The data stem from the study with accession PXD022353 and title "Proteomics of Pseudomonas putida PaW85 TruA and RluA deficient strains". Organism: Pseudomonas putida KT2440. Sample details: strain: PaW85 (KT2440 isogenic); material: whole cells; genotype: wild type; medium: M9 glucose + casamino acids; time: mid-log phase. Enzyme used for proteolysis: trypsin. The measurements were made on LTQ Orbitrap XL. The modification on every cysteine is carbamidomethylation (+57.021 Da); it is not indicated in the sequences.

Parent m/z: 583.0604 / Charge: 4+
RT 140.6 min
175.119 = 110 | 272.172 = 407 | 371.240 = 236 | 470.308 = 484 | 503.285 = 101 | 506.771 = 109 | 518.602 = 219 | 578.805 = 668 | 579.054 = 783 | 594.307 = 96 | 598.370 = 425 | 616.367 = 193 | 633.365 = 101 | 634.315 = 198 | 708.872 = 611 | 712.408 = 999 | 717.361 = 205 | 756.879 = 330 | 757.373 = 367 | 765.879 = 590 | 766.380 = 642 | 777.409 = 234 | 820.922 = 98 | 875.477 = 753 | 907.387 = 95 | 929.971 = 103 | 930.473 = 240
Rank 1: KGATLAFSHGFSIHYNQVVPR (0.99)
Modifications: none
Calculated mass: 2328.2127 Da
Error: -0.1 ppm
Cleavages seen: 12 of 20
From protein: Ketol-acid reductoisomerase (NADP(+)) (ilvC, Q88DZ0)
Order not shown by the fragments: K1-L5, A6-F7, G10-I13
Interpreted peaks:
175.119 = 110 [y1] | 272.172 = 407 [y2] | 371.240 = 236 [y3] | 470.308 = 484 [y4] | 503.285 = 101 [none] | 506.771 = 109 [y8(2+)] | 518.602 = 219 [y13(3+)] | 578.805 = 668 [parent-NH3(4+)] | 579.054 = 783 [parent-NH3(4+) isotope] | 594.307 = 96 [none] | 598.370 = 425 [y5] | 616.367 = 193 [none] | 633.365 = 101 [none] | 634.315 = 198 [none] | 708.872 = 611 [y12(2+)] | 712.408 = 999 [y6] | 717.361 = 205 [none] | 756.879 = 330 [none] | 757.373 = 367 [none] | 765.879 = 590 [none] | 766.380 = 642 [none] | 777.409 = 234 [y13(2+)] | 820.922 = 98 [y14(2+)] | 875.477 = 753 [y7] | 907.387 = 95 [none] | 929.971 = 103 [y16(2+)] | 930.473 = 240 [b17(2+)]